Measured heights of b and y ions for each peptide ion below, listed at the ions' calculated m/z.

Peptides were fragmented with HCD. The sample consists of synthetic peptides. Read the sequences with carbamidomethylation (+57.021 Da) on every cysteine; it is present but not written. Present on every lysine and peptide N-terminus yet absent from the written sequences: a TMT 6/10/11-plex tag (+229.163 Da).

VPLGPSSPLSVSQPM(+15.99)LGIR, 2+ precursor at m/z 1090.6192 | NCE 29
175.119/8.0 y1
329.239/100.0 b1
345.224/3.0 y3
426.291/3.0 b2
539.375/14.0 b3
596.397/14.0 b4
657.366/3.0 y12 2+
702.397/8.0 y6
780.482/3.0 b6
792.924/2.0 y15 2+
821.435/6.0 y16 2+
830.455/5.0 y7
867.514/9.0 b7
917.487/12.0 y8
926.503/40.0 y18 2+
1016.556/4.0 y9
1103.588/7.0 y10
1164.683/2.0 b10
1263.751/3.0 b11
1313.725/16.0 y12
1350.783/4.0 b12
1400.757/3.0 y13
1478.842/6.0 b13
1487.789/2.0 y14
1584.841/9.0 y15
1641.863/7.0 y16
1754.947/3.0 y17
1852.000/37.0 y18

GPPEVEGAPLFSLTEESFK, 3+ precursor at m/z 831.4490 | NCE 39
287.192/5.0 b1
376.276/46.0 y1
384.244/4.0 b2
523.344/36.0 y2
709.408/24.0 b5
739.419/37.0 y4
838.451/15.0 b6
868.461/21.0 y5
895.472/29.0 b7
966.509/100.0 b8
969.509/32.0 y6
1063.562/3.0 b9
1082.593/7.0 y7
1169.625/10.0 y8
1176.646/13.0 b10
1316.694/5.0 y9
1323.715/4.0 b11
1410.747/2.0 b12

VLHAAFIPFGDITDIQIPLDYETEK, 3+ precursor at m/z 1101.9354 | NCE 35
290.194/6.0 b3 2+
325.713/10.0 b4 2+
329.239/9.0 b1
361.232/27.0 b5 2+
376.276/26.0 y1
434.766/31.0 b6 2+
442.323/13.0 b2
491.308/13.0 b7 2+
505.318/14.0 y2
539.834/4.0 b8 2+
579.382/19.0 b3
606.366/27.0 y3
612.321/7.0 y8 2+
641.879/1.0 b10 2+
650.419/21.0 b4
668.864/1.0 y9 2+
699.393/16.0 b11 2+
721.456/30.0 b5
735.409/14.0 y4
755.935/6.0 b12 2+
806.458/2.0 b13 2+
863.972/19.0 b14 2+
868.524/65.0 b6
898.472/28.0 y5
920.514/3.0 b15 2+
981.608/100.0 b7
1013.499/16.0 y6
1126.583/6.0 y7
1223.636/99.0 y8
1336.720/11.0 y9
1397.778/5.0 b11
1464.778/5.0 y10
1510.862/2.0 b12
1577.862/2.0 y11
1692.889/1.0 y12
1726.937/2.0 b14

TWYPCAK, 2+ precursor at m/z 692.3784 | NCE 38
331.218/54.0 b1
352.702/6.0 y4 2+
376.276/20.0 y1
447.313/15.0 y2
517.297/45.0 b2
607.344/10.0 y3
680.361/35.0 b3
704.396/100.0 y4
867.460/16.0 y5
937.444/3.0 b5
1008.481/2.0 b6
1053.539/6.0 y6

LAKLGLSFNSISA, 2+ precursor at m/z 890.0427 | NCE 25
177.087/2.0 y2
343.254/6.0 b1
414.291/3.0 b2
527.873/7.0 b6 2+
571.389/5.0 b7 2+
644.923/7.0 b8 2+
701.945/23.0 b9 2+
745.461/67.0 b10 2+
771.549/3.0 b3
802.003/100.0 b11 2+
845.519/51.0 b12 2+
884.633/4.0 b4
941.655/1.0 b5
1008.536/1.0 y10
1054.739/3.0 b6
1141.771/2.0 b7
1288.839/1.0 b8
1436.831/1.0 y12

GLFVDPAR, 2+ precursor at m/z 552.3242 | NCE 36
175.119/24.0 y1
246.156/1.0 y2
287.192/4.0 b1
343.209/100.0 y3
400.276/9.0 b2
547.344/14.0 b3
646.413/8.0 b4
704.373/1.0 y6
761.440/76.0 b5
929.529/1.0 b7

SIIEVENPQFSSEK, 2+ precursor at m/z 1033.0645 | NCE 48
317.202/100.0 b1
376.276/17.0 y1
430.286/66.0 b2
505.318/4.0 y2
543.370/33.0 b3
592.350/6.0 y3
672.413/42.0 b4
679.382/5.0 y4
771.481/7.0 b5
826.451/4.0 y5
900.524/4.0 b6
1014.567/1.0 b7
1051.562/1.0 y7

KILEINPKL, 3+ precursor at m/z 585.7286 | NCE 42
293.710/7.0 y3 2+
294.218/27.0 b1 2+
350.760/32.0 b2 2+
407.302/40.0 b3 2+
471.823/100.0 b4 2+
489.360/14.0 y2
528.365/17.0 b5 2+
584.879/2.0 y8 2+
585.387/36.0 b6 2+
586.413/80.0 y3
587.428/29.0 b1
633.913/1.0 b7 2+
700.456/20.0 y4
942.639/19.0 b4
1168.750/3.0 y8
1169.766/10.0 b6

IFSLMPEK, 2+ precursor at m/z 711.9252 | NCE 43
343.254/95.0 b1
376.276/75.0 y1
490.323/38.0 b2
505.318/12.0 y2
577.355/68.0 b3
602.371/100.0 y3
690.439/37.0 b4
733.412/21.0 y4
821.479/17.0 b5
846.496/4.0 y5
933.528/5.0 y6
1080.596/5.0 y7

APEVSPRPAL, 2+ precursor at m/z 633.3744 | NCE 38
203.139/2.0 y2
300.192/31.0 y3
301.207/100.0 b1
398.260/2.0 b2
483.274/4.0 y9 2+
483.782/46.0 b7 2+
527.303/23.0 b3
532.309/2.0 b8 2+
553.346/10.0 y5
567.827/5.0 b9 2+
626.371/20.0 b4
640.378/8.0 y6
713.403/25.0 b5
739.446/18.0 y7
810.456/1.0 b6
868.489/4.0 y8
965.541/57.0 y9
966.557/26.0 b7

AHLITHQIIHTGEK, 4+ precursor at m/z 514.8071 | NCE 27
219.637/13.3 b2 2+
276.179/46.7 b3 2+
301.207/3.3 b1
332.197/40.0 y4 2+
332.721/23.3 b4 2+
344.205/6.7 b7 3+
376.276/50.0 y1
381.899/6.7 b8 3+
383.245/23.3 b5 2+
400.727/40.0 y5 2+
431.249/30.0 y9 3+
438.266/73.3 b2
451.774/13.3 b6 2+
457.269/10.0 y6 2+
464.931/56.7 y10 3+
465.280/90.0 b10 3+
498.963/40.0 b11 3+
502.626/20.0 y11 3+
505.318/40.0 y2
513.811/20.0 y7 2+
515.803/80.0 b7 2+
517.970/13.3 b12 3+
540.321/13.3 y12 3+
551.350/73.3 b3
560.984/13.3 b13 3+
562.340/100.0 y3
572.345/60.0 b8 2+
577.840/40.0 y8 2+
628.887/76.7 b9 2+
646.370/53.3 y9 2+
663.387/63.3 y4
664.434/33.3 b4
696.893/86.7 y10 2+
753.435/13.3 y11 2+
765.482/16.7 b5
800.446/13.3 y5
913.530/6.7 y6